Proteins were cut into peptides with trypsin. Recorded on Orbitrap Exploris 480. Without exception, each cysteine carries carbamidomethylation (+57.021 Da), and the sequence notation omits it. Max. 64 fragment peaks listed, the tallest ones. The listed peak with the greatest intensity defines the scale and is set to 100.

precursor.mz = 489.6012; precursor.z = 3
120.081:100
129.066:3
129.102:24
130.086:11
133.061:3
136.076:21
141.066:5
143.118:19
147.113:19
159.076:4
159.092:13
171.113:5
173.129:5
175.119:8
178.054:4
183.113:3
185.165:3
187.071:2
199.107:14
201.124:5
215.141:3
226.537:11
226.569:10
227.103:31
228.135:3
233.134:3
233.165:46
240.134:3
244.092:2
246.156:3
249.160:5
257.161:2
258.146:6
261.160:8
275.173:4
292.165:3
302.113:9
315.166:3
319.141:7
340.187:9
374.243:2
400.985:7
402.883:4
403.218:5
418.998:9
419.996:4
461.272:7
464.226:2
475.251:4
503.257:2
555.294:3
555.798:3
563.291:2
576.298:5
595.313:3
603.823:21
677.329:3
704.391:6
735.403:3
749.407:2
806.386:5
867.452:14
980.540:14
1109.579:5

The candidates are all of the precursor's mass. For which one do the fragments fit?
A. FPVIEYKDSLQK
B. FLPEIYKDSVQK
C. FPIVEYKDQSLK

Candidate B, FLPEIYKDSVQK. b and y ion matches: 2 for A, 12 for B and 3 for C.

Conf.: almost certain
Explained peaks:
- y1, 147.113
- y2, 275.173
- y3, 374.243
- y4, 461.272
- y5, 576.298
- y6, 704.391
- y7, 867.452
- y8, 980.540
- y9, 1109.579
- y9^2+, 555.294
- y10^2+, 603.823
- y10^3+, 402.883
- b2, 261.160
- y1-H2O, 129.102
- y1-NH3, 130.086
- y2-H2O, 257.161
- y2-NH3, 258.146
- y10-NH3^2+, 595.313
- a2, 233.165
- int. PE-CO, 199.107
- int. PE, 227.103
- int. VQ, 228.135
- int. YK, 292.165
- int. SVQ, 315.166
- int. LPE, 340.187
- imm(F), 120.081
- imm(Y), 136.076
- y10^3+ 13C, 403.218
- y9^2+ 13C, 555.798